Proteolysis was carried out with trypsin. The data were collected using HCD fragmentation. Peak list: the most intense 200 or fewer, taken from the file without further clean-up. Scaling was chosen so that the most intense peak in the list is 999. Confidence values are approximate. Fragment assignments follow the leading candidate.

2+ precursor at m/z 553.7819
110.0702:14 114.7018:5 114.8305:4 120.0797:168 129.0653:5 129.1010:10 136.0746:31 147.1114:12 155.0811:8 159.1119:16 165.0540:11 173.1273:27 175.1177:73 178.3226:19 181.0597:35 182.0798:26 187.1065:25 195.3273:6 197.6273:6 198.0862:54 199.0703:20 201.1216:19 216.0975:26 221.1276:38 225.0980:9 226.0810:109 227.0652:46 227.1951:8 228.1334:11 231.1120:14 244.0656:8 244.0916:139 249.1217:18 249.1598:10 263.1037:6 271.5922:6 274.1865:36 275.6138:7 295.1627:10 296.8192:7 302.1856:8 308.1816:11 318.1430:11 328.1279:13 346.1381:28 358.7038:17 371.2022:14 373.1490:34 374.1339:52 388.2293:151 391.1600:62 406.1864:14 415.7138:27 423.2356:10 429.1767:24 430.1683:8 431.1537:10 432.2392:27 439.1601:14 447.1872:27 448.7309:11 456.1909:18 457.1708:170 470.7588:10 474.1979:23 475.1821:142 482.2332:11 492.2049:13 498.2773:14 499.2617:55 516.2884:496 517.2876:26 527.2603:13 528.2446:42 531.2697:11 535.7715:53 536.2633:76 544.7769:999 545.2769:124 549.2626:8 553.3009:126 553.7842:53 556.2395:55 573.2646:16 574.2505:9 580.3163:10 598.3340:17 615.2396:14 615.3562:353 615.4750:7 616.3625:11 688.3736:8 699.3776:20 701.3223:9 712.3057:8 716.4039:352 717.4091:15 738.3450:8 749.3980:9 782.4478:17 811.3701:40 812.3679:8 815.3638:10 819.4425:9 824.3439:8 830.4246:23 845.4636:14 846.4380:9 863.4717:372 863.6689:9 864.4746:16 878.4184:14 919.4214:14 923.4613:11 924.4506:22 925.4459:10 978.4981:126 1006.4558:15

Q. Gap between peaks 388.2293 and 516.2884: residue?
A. The spacing comes out at 128.0591. That corresponds to glutamine (Q), residue mass 128.0586.

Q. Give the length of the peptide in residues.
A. It contains 9 residues.

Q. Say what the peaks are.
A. y1 +R (175.1177), y2 +V (274.1865), y3 +N (388.2293), y4 +Q (516.2884), y5 +V (615.3562), y5++ (308.1816), y6 +T (716.4039), y6++ (358.7038), y7 +F (863.4717), y7++ (432.2392), y8 +D (978.4981), b2 +QD (244.0916), b3 +F (391.1600), b4 +T (492.2049), y3-NH3 (371.2022), y4-H2O (498.2773), y4-NH3 (499.2617), y5-NH3 (598.3340), y6-NH3 (699.3776), y7-H2O (845.4636), y7-NH3 (846.4380), y7-H2O++ (423.2356), b2-H2O (226.0810), b2-NH3 (227.0652), b3-H2O (373.1490), b3-NH3 (374.1339), b4-H2O (474.1979), b4-NH3 (475.1821), b5-H2O (573.2646), b5-NH3 (574.2505), b6-H2O (701.3223), b7-H2O (815.3638), a2 (216.0975), prec-H2O++ (544.7769), prec++ (553.7842), internal-TV-CO (173.1273), internal-TV (201.1216), internal-FT-CO (221.1276), internal-VQ (228.1334), internal-FT-H2O (231.1120), internal-FT (249.1217), internal-DF (263.1037), imm(F) (120.0797), y4 iso1 (517.2876), prec-H2O++ iso1 (545.2769), y5 iso1 (616.3625), y6 iso1 (717.4091), y7 iso1 (864.4746)

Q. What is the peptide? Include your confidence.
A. QDFTVQNVR
Est. probability: 99%

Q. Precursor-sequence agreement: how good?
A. Against the calculated m/z of 553.7831, the error is -2.1 ppm.

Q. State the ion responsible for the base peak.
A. The ion prec-H2O++ accounts for m/z 544.7769: the whole peptide after loss of water.